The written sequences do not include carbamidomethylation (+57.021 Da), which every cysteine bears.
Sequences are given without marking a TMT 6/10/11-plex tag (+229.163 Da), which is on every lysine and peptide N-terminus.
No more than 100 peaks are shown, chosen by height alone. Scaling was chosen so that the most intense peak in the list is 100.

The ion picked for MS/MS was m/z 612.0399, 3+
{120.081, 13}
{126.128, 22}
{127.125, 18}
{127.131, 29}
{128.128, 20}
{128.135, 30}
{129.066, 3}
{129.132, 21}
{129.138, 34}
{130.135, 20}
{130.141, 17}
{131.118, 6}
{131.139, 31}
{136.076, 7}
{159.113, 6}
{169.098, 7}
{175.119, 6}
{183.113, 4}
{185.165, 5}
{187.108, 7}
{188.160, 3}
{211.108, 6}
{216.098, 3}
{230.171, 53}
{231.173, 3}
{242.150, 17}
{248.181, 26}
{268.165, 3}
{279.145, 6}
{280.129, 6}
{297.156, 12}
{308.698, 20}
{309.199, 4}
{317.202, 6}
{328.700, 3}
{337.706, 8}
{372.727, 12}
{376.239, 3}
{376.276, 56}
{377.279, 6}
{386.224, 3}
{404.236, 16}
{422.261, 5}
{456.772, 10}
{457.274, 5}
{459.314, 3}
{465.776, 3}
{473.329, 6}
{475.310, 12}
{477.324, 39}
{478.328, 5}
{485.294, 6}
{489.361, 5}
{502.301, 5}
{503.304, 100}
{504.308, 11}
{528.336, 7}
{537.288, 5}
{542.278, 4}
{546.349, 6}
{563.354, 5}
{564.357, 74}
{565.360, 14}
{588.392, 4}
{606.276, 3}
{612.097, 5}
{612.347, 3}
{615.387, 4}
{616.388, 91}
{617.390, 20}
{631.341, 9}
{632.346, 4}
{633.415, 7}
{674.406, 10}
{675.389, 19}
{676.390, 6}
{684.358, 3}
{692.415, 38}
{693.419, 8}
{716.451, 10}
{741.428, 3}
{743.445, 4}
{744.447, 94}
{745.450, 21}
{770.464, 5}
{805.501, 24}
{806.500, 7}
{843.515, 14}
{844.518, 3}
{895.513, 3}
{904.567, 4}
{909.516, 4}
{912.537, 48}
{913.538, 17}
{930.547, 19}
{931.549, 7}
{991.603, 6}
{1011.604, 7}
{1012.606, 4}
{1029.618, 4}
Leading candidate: SSVLQVSVLQSTK
Match probability: 99%
Mass error: +0.1 ppm | Bonds covered: 12 of 12 | Species: Homo sapiens
Ion assignments: reporter ion = 126.128; reporter ion = 127.125; reporter ion = 127.131; reporter ion = 128.128; reporter ion = 128.135; reporter ion = 129.132; reporter ion = 129.138; reporter ion = 130.135; reporter ion = 130.141; reporter ion = 131.139; internal-SV-CO = 159.113; internal-SV-H2O = 169.098; internal-SV = 187.108; internal-QS = 216.098; intact tag = 230.171; intact tag isotope = 231.173; internal-LQ = 242.150; b1 = 317.202; y4-H2O^2+ = 337.706; a2 = 376.239; y1 = 376.276; y1 isotope = 377.279; b2-H2O = 386.224; b2 = 404.236; y2-H2O = 459.314; a3 = 475.310; y2 = 477.324; y2 isotope = 478.328; b3-H2O = 485.294; b3 = 503.304; b3 isotope = 504.308; y3-H2O = 546.349; y3 = 564.357; y3 isotope = 565.360; a4 = 588.392; b4 = 616.388; b4 isotope = 617.390; y4-H2O = 674.406; y4-NH3 = 675.389; y4-NH3 isotope = 676.390; y4 = 692.415; y4 isotope = 693.419; a5 = 716.451; b5 = 744.447; b5 isotope = 745.450; y5 = 805.501; y5 isotope = 806.500; b6 = 843.515; b6 isotope = 844.518; y6 = 904.567; b7-H2O = 912.537; b7-H2O isotope = 913.538; b7 = 930.547; b7 isotope = 931.549; y7 = 991.603; b8-H2O = 1011.604; b8-H2O isotope = 1012.606; b8 = 1029.618

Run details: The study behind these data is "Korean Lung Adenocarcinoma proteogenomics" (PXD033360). In terms of species, the sample is from Homo sapiens. Sample details: material: lung tissue; clinical group: never-smoker lung adenocarcinoma without EGFR or ALK alteration; extract: tryptic peptides, high-pH reversed-phase fraction, global proteome; fraction: 21. Enzyme: trypsin. Data were collected with HCD fragmentation on Q Exactive.